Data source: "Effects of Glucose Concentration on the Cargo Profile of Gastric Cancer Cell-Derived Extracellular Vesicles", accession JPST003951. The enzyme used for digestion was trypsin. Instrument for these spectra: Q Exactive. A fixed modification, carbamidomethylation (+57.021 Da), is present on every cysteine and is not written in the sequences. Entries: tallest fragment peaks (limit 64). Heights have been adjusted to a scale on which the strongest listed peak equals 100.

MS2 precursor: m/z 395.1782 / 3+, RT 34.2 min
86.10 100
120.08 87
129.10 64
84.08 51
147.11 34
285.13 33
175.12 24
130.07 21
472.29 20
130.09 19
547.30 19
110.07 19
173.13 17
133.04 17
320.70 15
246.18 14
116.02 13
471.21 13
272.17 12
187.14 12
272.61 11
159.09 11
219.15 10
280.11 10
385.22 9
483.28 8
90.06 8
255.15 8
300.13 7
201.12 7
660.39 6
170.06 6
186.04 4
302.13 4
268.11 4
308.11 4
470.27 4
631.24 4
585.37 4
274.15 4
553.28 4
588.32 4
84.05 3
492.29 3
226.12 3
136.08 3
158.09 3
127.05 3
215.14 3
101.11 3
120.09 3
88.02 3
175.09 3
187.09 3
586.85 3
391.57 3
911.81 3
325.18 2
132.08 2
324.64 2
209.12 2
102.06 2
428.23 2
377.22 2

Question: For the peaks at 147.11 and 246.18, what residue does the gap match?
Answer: Between the peaks lies a gap of 99.07, matching valine (V), for which the residue mass is 99.07.

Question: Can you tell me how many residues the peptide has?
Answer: 8 amino acid residues.

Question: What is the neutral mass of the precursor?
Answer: M = (m/z − 1.00728) × 3 = 1182.513 Da.

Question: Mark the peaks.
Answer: imm K-NH3 (84.08), imm K (101.11), imm H (110.07), imm F (120.08), y(1)-H2O+ (129.10), y(1)-NH3+ (130.09), imm C(cam) (133.04), y(1)+ (147.11), imm W (159.09), y(2)+ (246.18), b(2)+ (285.13), b(3)+ (471.21), y(4)+ (553.28), b(4)+ (631.24)

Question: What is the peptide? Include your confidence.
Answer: FHWCCFVK
Probability correct: 0.99

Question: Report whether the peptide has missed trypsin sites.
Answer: None.

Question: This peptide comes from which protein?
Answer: Protein Wnt-7b (Wnt7b, P28047), residues 328 to 335 (not unique: other genes encoding it, 1).

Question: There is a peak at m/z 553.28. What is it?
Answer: m/z 553.28 is labelled y(4)+, which refers to the last 4 residues (CFVK), charge 1+.